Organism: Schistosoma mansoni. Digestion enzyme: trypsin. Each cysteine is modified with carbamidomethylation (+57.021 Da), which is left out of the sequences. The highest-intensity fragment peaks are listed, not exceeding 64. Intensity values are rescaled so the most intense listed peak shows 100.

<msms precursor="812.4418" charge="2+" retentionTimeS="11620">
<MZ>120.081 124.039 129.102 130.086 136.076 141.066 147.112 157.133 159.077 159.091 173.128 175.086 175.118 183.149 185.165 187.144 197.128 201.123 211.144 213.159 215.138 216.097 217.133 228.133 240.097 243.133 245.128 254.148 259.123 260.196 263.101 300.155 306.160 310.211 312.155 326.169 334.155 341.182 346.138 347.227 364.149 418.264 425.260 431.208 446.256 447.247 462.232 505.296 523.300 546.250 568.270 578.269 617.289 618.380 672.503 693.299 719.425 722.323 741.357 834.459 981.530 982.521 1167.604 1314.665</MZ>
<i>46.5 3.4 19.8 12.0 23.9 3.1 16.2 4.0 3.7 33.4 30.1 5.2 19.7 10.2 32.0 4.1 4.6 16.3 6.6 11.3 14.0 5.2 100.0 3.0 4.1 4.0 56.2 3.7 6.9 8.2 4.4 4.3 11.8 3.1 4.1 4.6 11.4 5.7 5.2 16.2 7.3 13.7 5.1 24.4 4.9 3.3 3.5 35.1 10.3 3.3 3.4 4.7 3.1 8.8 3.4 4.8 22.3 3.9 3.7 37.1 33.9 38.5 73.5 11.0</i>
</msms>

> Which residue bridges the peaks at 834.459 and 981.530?
They sit 147.071 apart, and that matches phenylalanine (F) (residue mass 147.068).

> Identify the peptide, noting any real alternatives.
VLPFWFDTISASIK 99%

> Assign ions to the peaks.
147.112 [y(1)], 260.196 [y(2)], 347.227 [y(3)], 418.264 [y(4)], 505.296 [y(5)], 618.380 [y(6)], 719.425 [y(7)], 834.459 [y(8)], 981.530 [y(9)], 1167.604 [y(10)], 1314.665 [y(11)], 213.159 [b(2)], 310.211 [b(3)], 129.102 [y(1)-H2O], 130.086 [y(1)-NH3], 185.165 [a(2)], 141.066 [int SA-H2O], 159.077 [int SA], 173.128 [int IS-CO], 183.149 [int LP-CO], 187.144 [int TI-CO], 197.128 [int TI-H2O], 201.123 [int IS], 211.144 [int LP], 215.138 [int TI], 217.133 [int PF-CO], 245.128 [int PF], 263.101 [int FD], 306.160 [int FW-CO], 334.155 [int FW], 346.138 [int FDT-H2O], 364.149 [int FDT], 431.208 [int PFW], 693.299 [int PFWFD], 120.081 [imm(F)], 159.091 [imm(W)]